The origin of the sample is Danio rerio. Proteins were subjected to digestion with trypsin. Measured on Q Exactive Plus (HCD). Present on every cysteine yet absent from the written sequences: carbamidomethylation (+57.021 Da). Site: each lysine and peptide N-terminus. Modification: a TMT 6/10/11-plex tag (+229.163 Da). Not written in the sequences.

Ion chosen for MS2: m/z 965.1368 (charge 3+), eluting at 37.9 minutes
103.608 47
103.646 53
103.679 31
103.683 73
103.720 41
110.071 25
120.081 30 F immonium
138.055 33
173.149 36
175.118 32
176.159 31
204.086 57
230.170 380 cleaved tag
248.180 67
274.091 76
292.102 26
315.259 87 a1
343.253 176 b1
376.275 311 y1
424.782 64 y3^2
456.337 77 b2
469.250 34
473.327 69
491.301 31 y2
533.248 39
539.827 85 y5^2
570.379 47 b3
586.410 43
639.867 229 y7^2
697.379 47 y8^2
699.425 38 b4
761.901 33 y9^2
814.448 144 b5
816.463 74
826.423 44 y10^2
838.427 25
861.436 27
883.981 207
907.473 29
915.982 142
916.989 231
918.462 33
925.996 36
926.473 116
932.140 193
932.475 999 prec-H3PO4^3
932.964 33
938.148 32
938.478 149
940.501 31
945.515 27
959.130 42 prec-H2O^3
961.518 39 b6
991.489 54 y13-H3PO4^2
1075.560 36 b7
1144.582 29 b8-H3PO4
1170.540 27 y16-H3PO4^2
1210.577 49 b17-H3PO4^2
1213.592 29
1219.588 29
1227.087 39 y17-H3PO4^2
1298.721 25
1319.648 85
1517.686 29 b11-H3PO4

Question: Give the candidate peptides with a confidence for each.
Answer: ILNEDFNS(ph)EEDAETEKDK
Reliability: 0.99
Other candidates: none

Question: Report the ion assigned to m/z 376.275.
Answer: Ion y1 is the peak at m/z 376.275: the last residue (K), charge 1+.

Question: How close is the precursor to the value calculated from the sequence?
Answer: Against the calculated m/z of 965.1368, the error is 0.0 ppm.

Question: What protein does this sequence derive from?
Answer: PC4 and SFRS1 interacting protein 1a isoform X1 (psip1a, A0AC58J1W8), residues 379 to 396.